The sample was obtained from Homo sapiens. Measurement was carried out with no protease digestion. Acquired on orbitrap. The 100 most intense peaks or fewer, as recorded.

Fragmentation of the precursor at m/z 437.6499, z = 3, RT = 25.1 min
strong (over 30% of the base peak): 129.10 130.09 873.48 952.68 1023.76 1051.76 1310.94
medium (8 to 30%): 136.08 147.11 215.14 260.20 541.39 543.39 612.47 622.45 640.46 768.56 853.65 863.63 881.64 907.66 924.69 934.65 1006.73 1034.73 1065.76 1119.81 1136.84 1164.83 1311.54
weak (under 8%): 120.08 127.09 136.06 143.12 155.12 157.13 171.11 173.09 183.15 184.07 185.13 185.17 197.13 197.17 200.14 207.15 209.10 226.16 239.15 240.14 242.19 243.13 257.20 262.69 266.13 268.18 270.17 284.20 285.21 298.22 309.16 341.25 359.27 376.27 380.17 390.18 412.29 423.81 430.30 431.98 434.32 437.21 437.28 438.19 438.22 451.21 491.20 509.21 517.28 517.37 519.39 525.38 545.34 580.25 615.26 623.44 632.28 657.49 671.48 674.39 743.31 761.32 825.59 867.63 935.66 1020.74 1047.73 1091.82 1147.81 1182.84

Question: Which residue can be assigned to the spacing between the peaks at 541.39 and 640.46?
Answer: The two peaks differ by 99.07; this matches valine (V), residue mass 99.07.

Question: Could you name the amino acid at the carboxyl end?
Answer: The residue is lysine (K).

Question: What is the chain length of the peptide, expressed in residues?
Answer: It contains 11 residues.

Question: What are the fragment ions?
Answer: 147.11 = y1 +K | 260.20 = y2 +L | 359.27 = y3 +V | 543.39 = y5 +LA | 671.48 = y6 +K | 1182.84 = y10 | 285.21 = b2 +KR | 541.39 = b4 +KK | 640.46 = b5 +V | 768.56 = b6 +K | 881.64 = b7 +L | 952.68 = b8 +A | 1051.76 = b9 +V | 1164.83 = b10 +L | 129.10 = y1-H2O | 130.09 = y1-NH3 | 242.19 = y2-H2O | 341.25 = y3-H2O | 412.29 = y4-H2O | 268.18 = b2-NH3 | 262.69 = b4-NH3++ | 622.45 = b5-H2O | 623.44 = b5-NH3 | 376.27 = b6-NH3++ | 863.63 = b7-H2O | 1034.73 = b9-NH3 | 517.37 = b9-H2O++ | 1147.81 = b10-NH3 | 612.47 = a5 | 853.65 = a7 | 924.69 = a8 | 1023.76 = a9 | 1136.84 = a10 | 431.98 = prec-NH3+++ | 1310.94 = prec | 143.12 = int AV-CO | 157.13 = int LA-CO | 171.11 = int AV | 185.13 = int LA | 257.20 = int KK | 284.20 = int LAV

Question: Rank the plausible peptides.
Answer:
- KRKKVKLAVLK 0.99

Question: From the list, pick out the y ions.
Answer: y1, y2, y3, y5, y6 and y10.

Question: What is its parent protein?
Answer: Ubiquitin-ribosomal protein eS31 fusion protein (RPS27A, P62979), residues 94 to 104.

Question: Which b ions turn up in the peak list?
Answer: b2, b4, b5, b6, b7, b8, b9 and b10.